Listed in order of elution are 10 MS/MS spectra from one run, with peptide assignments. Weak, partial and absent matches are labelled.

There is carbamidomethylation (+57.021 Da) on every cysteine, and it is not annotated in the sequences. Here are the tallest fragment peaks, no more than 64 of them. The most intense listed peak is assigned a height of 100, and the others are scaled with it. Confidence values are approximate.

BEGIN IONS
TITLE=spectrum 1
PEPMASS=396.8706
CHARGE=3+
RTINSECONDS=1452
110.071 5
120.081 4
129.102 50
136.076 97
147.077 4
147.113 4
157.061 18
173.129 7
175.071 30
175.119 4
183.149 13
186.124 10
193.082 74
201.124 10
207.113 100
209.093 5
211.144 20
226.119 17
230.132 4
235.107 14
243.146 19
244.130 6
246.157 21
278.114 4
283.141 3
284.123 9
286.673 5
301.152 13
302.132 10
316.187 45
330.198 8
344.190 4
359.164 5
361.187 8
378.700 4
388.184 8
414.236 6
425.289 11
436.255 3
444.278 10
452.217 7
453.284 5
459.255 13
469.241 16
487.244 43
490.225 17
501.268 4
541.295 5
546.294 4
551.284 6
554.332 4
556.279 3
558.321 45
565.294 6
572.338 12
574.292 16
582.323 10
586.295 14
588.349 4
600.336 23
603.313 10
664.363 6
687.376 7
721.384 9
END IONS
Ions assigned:
y1+: 175.119
y2+: 246.157
y3+: 361.187
y4+: 490.225
y5+: 603.313
y9++: 551.284
b3+: 359.164
b5+: 586.295
b4-H2O++: 235.107
ID: SRDQVIEDAR [80%]
Measured neutral mass: 1187.590 Da

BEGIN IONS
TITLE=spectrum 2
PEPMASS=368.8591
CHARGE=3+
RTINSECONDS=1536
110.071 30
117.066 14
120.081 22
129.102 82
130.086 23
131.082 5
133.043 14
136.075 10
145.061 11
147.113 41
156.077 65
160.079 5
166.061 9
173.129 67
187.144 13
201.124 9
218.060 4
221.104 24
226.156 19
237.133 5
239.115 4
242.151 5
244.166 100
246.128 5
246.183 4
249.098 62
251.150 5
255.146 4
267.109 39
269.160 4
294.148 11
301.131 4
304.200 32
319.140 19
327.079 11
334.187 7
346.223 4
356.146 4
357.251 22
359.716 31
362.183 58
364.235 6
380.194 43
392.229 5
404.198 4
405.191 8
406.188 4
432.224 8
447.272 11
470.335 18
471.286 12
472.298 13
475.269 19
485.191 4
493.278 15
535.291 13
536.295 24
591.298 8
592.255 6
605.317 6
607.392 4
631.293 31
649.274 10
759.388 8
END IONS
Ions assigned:
y1+: 147.113
y5+: 631.293
y6+: 759.388
y6++: 380.194
y1-H2O+: 129.102
y1-NH3+: 130.086
ID: MTLKPEEEK [75%]
Measured neutral mass: 1103.555 Da

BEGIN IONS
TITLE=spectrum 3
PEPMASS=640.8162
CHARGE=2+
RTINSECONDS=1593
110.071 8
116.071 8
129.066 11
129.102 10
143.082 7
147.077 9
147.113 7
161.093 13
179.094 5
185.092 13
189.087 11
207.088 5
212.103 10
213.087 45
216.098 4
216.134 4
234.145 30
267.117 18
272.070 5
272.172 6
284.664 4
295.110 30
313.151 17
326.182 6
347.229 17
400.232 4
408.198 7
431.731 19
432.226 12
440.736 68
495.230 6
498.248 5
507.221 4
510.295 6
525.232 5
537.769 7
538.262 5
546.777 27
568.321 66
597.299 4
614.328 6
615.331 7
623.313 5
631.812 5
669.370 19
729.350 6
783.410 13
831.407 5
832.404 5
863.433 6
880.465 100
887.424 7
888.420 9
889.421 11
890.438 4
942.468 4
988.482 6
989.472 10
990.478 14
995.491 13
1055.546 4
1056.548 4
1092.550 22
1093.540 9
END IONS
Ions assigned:
y2+: 272.172
y4+: 400.232
y6+: 568.321
y6++: 284.664
y7+: 669.370
y8+: 783.410
y9+: 880.465
y9++: 440.736
y10+: 995.491
y10++: 498.248
y11+: 1092.550
y11++: 546.777
y12++: 597.299
b2+: 189.087
y3-NH3+: 326.182
y9-NH3+: 863.433
y9-H2O++: 431.731
y9-NH3++: 432.226
y11-H2O++: 537.769
y11-NH3++: 538.262
a2+: 161.093
precursor-H2O++: 631.812
internal AG: 129.066
internal PD-CO: 185.092
internal PN: 212.103
internal PD: 213.087
internal NT: 216.098
internal PNT: 313.151
internal PDPNT: 525.232
ID: STPDPNTPAGAPR [99%]
Cleavages seen: 9 of 12 | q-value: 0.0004 | Protein: Putative lipid scramblase CLPTM1 (clptm1, Q6DEL2) | Species: Danio rerio | Measured neutral mass: 1279.618 Da | Peptide ends: one end was not made by the enzyme | Stretches of unproven order: P8-A9, G10-A11, P12-R13

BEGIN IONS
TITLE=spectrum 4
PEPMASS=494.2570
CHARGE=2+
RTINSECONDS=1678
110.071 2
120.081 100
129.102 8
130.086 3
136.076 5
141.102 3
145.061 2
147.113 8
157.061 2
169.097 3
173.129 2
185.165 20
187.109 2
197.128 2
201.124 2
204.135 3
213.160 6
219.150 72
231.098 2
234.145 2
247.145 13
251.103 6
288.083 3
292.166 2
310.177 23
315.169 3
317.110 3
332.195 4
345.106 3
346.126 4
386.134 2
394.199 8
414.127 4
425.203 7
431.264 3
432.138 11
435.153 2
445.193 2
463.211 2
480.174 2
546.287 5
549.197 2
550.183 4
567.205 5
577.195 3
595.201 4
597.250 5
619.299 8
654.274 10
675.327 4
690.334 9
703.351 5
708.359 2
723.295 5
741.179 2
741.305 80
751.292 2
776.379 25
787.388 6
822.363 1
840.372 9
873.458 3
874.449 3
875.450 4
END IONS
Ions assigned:
y3+: 463.211
y5+: 619.299
y6+: 690.334
y7+: 787.388
y7++: 394.199
b2+: 201.124
a2+: 173.129
ID: LSPAGVCQR [50%]
Measured neutral mass: 986.499 Da

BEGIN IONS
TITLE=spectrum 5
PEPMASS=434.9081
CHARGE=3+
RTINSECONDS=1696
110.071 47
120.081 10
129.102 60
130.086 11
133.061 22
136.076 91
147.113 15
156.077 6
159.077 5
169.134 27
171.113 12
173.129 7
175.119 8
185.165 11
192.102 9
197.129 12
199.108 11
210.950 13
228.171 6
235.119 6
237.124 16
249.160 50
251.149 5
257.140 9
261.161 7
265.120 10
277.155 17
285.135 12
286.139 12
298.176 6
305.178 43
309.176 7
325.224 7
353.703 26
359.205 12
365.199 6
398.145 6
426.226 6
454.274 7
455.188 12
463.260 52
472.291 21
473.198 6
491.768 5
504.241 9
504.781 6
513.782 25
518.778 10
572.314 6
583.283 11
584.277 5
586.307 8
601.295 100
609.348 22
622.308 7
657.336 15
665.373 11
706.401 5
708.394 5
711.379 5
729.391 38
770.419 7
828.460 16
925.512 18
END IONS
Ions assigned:
y1+: 147.113
y5+: 504.241
y6+: 601.295
y7+: 729.391
y7++: 365.199
y8+: 828.460
y9+: 925.512
y9++: 463.260
y9+++: 309.176
y10++: 513.782
b2+: 277.155
y1-H2O+: 129.102
y1-NH3+: 130.086
y6-H2O+: 583.283
y7-H2O+: 711.379
y10-H2O++: 504.781
y11-H2O++: 586.307
a2+: 249.160
internal PV-CO: 169.134
internal TP-CO: 171.113
internal PV: 197.129
internal TP: 199.108
internal VK: 228.171
internal YT-CO: 237.124
internal YT: 265.120
internal TPV: 298.176
internal PVK: 325.224
internal PGQGD: 455.188
Imm-Y: 136.076
ID: IYTPVKPGQGDK [99%]
Cleavages seen: 7 of 11 | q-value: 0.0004 | Protein: Uncharacterized protein ces2b (ces2b, A0A8M9PZ17) | Species: Danio rerio | Measured neutral mass: 1301.702 Da | Peptide ends: one end was not made by the enzyme | Stretches of unproven order: I1-Y2, G8-D11

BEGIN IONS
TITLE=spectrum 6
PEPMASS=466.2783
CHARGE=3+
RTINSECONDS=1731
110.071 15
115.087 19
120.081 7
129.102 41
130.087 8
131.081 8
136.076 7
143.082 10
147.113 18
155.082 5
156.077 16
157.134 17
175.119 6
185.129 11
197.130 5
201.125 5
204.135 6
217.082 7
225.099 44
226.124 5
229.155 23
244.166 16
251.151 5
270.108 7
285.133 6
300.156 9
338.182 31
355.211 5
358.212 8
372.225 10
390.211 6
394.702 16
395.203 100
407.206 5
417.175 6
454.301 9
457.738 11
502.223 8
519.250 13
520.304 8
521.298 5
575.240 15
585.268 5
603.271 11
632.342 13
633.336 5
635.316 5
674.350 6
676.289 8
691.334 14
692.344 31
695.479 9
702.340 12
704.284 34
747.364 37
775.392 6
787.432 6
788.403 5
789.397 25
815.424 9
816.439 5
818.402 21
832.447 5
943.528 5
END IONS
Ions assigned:
y1+: 147.113
y2+: 244.166
y4+: 454.301
y6+: 695.479
b4+: 502.223
b5+: 603.271
b6+: 702.340
b7+: 815.424
y1-H2O+: 129.102
y1-NH3+: 130.087
a6+: 674.350
a7+: 787.432
ID: RESETVLKPLPK [90%]
Cleavages seen: 7 of 11 | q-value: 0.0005 | Measured neutral mass: 1395.813 Da | Peptide ends: one end was not made by the enzyme | Stretches of unproven order: R1-E4, P9-L10

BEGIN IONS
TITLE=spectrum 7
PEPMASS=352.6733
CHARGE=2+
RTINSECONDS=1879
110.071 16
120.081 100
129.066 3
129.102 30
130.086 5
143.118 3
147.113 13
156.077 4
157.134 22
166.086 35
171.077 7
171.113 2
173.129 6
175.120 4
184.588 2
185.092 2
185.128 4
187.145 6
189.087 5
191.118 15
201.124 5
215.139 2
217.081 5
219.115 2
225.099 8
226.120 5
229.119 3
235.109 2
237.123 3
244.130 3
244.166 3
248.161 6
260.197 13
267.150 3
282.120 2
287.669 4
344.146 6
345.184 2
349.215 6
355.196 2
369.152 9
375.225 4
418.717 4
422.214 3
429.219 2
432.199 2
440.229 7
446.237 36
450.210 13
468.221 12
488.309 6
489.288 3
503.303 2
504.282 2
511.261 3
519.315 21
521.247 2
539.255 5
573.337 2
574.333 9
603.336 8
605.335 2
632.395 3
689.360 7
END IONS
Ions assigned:
y1+: 166.086
y2+: 237.123
b2+: 225.099
b3+: 282.120
b4+: 369.152
b5+: 468.221
b6+: 539.255
y2-H2O+: 219.115
b5-H2O+: 450.210
b6-H2O+: 521.247
a5+: 440.229
a6+: 511.261
internal GSV-H2O: 226.120
internal GSV: 244.130
Imm-H: 110.071
Imm-F: 120.081
ID: HSGSVAF [95%]
Cleavages seen: 5 of 6 | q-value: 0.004 | Protein: Large ribosomal subunit protein uL11 (rpl12, Q7ZUG1) | Species: Danio rerio | Measured neutral mass: 703.332 Da | Peptide ends: one end was not made by the enzyme | Stretches of unproven order: H1-S2

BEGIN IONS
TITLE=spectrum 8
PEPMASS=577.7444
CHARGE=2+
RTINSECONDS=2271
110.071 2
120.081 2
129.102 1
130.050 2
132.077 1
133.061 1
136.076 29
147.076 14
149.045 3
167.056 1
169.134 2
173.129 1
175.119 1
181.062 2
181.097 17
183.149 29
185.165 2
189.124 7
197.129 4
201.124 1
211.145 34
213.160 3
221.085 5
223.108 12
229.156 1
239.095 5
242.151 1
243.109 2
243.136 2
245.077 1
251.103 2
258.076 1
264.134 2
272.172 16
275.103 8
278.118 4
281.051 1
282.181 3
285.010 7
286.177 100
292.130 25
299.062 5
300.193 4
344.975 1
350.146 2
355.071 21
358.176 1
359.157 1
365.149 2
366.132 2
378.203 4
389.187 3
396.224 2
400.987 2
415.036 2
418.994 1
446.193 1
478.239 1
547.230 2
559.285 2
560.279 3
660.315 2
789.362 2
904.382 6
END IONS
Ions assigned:
y1+: 175.119
y2+: 272.172
y4+: 547.230
y5+: 660.315
y6+: 789.362
y7+: 904.382
b2+: 251.103
b3+: 366.132
a2+: 223.108
Imm-Y: 136.076
ID: SYDEICDPR [85%]
Cleavages seen: 6 of 8 | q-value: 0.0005 | Protein: Integrin alpha-3 isoform X1 (itga3a, A0A8M6YWS7) | Species: Danio rerio | Measured neutral mass: 1153.474 Da | Peptide ends: one end was not made by the enzyme | Stretches of unproven order: S1-Y2, C6-D7

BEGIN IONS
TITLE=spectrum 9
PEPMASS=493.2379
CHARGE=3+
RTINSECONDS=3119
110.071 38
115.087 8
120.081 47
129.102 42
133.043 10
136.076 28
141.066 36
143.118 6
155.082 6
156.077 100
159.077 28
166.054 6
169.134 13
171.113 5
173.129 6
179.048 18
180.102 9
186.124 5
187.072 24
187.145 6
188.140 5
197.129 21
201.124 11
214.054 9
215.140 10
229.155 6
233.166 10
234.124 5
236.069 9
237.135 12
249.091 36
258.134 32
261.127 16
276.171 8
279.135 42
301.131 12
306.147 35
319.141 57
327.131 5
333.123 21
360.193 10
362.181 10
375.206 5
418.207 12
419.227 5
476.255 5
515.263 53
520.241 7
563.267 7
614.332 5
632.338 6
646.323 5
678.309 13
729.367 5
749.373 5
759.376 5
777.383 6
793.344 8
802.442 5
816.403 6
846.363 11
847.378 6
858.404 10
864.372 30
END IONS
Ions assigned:
y1+: 156.077
y2+: 319.141
y3+: 418.207
y4+: 515.263
y4++: 258.134
y5+: 614.332
y6+: 729.367
y7+: 858.404
y11++: 646.323
b2+: 187.072
b8+: 864.372
y2-H2O+: 301.131
b4-H2O+: 327.131
b8-H2O+: 846.363
a2+: 159.077
internal VP-CO: 169.134
internal VP: 197.129
internal FK: 276.171
internal GTF: 306.147
internal PVY: 360.193
internal FKED: 520.241
Imm-H: 110.071
Imm-F: 120.081
Imm-Y: 136.076
ID: ADGTFKEDVPVYH [99%]
Cleavages seen: 8 of 12 | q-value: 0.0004 | Protein: Complement C3 (c3a.5, A0A8M3ALC4) | Species: Danio rerio | Measured neutral mass: 1476.692 Da | Peptide ends: one end was not made by the enzyme | Stretches of unproven order: A1-D2, G3-K6

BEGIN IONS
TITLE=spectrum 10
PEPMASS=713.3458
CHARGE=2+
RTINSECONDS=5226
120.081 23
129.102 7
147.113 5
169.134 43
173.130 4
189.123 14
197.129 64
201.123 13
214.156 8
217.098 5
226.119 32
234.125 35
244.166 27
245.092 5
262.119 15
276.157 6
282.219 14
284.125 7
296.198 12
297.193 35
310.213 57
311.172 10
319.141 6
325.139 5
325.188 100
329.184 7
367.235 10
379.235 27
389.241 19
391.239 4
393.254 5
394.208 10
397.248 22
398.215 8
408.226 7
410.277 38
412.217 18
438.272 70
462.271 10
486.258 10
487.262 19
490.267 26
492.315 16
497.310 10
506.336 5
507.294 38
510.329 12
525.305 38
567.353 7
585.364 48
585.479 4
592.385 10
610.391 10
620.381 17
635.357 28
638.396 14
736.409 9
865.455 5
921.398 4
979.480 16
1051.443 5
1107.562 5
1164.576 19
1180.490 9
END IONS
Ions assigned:
y1+: 147.113
y2+: 244.166
y3+: 391.239
y5+: 635.357
y6+: 736.409
y7+: 865.455
y8+: 979.480
y9+: 1107.562
y10+: 1164.576
b2+: 262.119
b3+: 319.141
y1-H2O+: 129.102
b2-NH3+: 245.092
a2+: 234.125
Imm-F: 120.081
ID: NFGQNETPFFPK [99%]
Cleavages seen: 9 of 11 | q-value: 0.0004 | Protein: Heterogeneous nuclear ribonucleoprotein U (hnrnpub, Q5RHQ7) | Species: Danio rerio | Measured neutral mass: 1424.677 Da | Peptide ends: one end was not made by the enzyme | Stretches of unproven order: N1-F2, P8-F9

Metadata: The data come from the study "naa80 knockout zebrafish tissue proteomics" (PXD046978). Material from Danio rerio was analysed. Zebrafish carrying CRISPR knockout alleles of naa80, the actin N-terminal acetyltransferase, were used to test whether Naa80 acetylates actins in vivo. Skeletal muscle, heart and gut from wild-type, heterozygous and homozygous (two allele) adult fish were analysed by shotgun proteomics to read actin N-terminal acetylation status. The sample: material: gut; genotype: wild type. Proteolysis: trypsin. The fragmentation method was HCD, and the measurements were made on Orbitrap Exploris 480.